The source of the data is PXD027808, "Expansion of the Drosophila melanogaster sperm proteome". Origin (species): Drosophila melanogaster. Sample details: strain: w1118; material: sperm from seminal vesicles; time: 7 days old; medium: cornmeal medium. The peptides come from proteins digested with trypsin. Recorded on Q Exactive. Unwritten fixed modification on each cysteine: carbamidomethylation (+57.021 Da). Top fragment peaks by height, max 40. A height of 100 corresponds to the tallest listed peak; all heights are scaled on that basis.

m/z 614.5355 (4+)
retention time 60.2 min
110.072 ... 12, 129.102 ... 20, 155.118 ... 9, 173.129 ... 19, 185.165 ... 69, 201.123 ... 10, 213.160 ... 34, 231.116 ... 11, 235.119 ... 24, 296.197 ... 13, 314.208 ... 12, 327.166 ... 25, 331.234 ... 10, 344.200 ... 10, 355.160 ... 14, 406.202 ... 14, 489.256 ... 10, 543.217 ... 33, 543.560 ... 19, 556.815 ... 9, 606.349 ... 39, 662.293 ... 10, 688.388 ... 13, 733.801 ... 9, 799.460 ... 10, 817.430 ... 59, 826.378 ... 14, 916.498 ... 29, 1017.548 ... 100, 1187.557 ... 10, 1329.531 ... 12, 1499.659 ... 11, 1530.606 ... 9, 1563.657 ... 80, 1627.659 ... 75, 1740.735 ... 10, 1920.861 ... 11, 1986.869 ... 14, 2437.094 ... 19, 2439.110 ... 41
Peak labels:
406.202 → y4
826.378 → y8
1530.606 → y14
1627.659 → y15
543.217 → y15(3+)
1740.735 → y16
662.293 → y18(3+)
1563.657 → y15-CH4SO
1920.861 → y18-CH4SO
355.160 → b4-NH3
344.200 → internal VML
110.072 → imm H
Potential peptides:
* QSGVVMLLPHSM(+15.99)EGM(+15.99)GPEHSSGR, 80%
* QSGVVM(+15.99)LLPHSMEGM(+15.99)GPEHSSGR, 5%
* something unlisted, 15%
Precursor neutral mass: 2454.113 Da
Another precursor seems to contribute: VLTVEEEVALK [z=2] - b2 213.160, b3 314.208, y3 331.234, y6 688.388, y7 817.430, y8 916.498, y9 1017.548